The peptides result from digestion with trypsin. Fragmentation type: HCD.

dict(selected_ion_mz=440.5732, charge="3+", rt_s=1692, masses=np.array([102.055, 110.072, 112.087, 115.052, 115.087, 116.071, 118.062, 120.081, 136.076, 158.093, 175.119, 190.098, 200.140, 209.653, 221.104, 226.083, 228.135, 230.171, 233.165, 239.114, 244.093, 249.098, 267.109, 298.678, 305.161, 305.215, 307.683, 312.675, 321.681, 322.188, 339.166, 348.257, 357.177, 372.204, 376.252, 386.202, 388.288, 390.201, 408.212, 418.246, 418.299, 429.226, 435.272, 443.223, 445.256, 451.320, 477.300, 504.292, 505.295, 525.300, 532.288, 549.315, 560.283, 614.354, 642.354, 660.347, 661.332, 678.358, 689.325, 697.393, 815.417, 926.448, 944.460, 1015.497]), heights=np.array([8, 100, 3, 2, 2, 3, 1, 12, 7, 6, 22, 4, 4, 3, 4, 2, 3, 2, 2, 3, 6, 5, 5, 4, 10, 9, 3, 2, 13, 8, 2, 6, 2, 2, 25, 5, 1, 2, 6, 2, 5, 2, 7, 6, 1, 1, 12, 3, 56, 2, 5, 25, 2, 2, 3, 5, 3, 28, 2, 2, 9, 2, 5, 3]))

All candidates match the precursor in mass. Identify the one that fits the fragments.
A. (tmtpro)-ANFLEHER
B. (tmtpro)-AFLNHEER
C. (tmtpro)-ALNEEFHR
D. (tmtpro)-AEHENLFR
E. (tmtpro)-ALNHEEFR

Candidate D.

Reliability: 99%
Peak assignments:
| m/z | ion |
|---|---|
| 102.055 | Imm-E |
| 110.072 | Imm-H |
| 112.087 | Imm-R-17 |
| 120.081 | Imm-F |
| 158.093 | y_1-17 |
| 175.119 | y_1 |
| 200.140 | NL-28 internal |
| 226.083 | EN-18 internal |
| 228.135 | NL internal |
| 239.114 | EH-28 internal |
| 244.093 | EN internal |
| 249.098 | EH-18 internal |
| 267.109 | EH internal |
| 305.161 | y_2-17 |
| 305.215 | tag ion |
| 312.675 | b_3-18^2 |
| 321.681 | b_3^2 |
| 322.188 | y_2 |
| 339.166 | ENL-18 internal |
| 348.257 | a_1 |
| 357.177 | ENL internal |
| 376.252 | b_1 |
| 386.202 | b_4^2 |
| 408.212 | y_6^2 |
| 418.246 | y_3-17 |
| 435.272 | y_3 |
| 443.223 | b_5^2 |
| 477.300 | a_2 |
| 505.295 | b_2 |
| 532.288 | y_4-17 |
| 549.315 | y_4 |
| 614.354 | a_3 |
| 642.354 | b_3 |
| 660.347 | y_5-18 |
| 661.332 | y_5-17 |
| 678.358 | y_5 |
| 815.417 | y_6 |
| 926.448 | y_7-18 |
| 944.460 | y_7 |